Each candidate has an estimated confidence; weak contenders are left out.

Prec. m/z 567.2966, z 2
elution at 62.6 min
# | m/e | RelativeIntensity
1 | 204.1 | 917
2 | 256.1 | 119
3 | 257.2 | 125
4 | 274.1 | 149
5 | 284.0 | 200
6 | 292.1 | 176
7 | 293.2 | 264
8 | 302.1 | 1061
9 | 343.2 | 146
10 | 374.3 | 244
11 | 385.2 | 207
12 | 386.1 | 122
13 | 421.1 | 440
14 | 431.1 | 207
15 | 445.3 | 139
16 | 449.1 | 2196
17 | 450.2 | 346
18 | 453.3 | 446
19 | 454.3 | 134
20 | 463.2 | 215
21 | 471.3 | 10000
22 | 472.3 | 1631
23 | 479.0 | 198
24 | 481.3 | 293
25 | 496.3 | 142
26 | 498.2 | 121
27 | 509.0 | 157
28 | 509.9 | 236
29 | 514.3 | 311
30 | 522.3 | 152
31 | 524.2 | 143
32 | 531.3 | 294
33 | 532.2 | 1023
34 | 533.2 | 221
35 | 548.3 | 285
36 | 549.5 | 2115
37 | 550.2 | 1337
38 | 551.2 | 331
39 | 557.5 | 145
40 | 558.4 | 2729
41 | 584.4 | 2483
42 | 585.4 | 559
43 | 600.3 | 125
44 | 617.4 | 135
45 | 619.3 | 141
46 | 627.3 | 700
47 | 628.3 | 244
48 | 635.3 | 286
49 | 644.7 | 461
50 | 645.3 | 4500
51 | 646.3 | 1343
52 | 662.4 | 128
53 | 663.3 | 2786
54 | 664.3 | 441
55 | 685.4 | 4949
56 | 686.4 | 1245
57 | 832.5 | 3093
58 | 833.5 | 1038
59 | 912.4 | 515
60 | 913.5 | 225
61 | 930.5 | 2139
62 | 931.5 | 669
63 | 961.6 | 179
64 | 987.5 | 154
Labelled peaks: 204.1 (y2), 284.0 (b3-H2O), 302.1 (b3), 374.3 (y4), 421.1 (a4), 431.1 (b4-H2O), 449.1 (b4), 450.2 (b4 isotope), 453.3 (y5-H2O), 471.3 (y5), 472.3 (y5 isotope), 481.3 (y9++), 509.9 (y10++), 532.2 (b5-H2O), 550.2 (b5), 551.2 (b5 isotope), 558.4 (parent-H2O++), 584.4 (y6), 585.4 (y6 isotope), 635.3 (a6), 645.3 (b6-H2O), 663.3 (b6), 664.3 (b6 isotope), 685.4 (y7), 686.4 (y7 isotope), 832.5 (y8), 833.5 (y8 isotope), 912.4 (b9-H2O), 930.5 (b9), 931.5 (b9 isotope)
Peptide: N(+0.98)GEFTIPGIGK
Chance of being right: 0.65
Alternatives: N(+0.98)GEFTIPGLGK (prob. 0.30)
Precursor neutral mass: 1132.579 Da

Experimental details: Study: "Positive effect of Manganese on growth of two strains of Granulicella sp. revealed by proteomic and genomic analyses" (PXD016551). The sample was sourced from Granulicella sp. Cleavage enzyme: trypsin. Instrument used: LTQ Orbitrap Velos. Fragmentation used: CID. Fragment masses are of low resolution, good to about 0.5 m/z.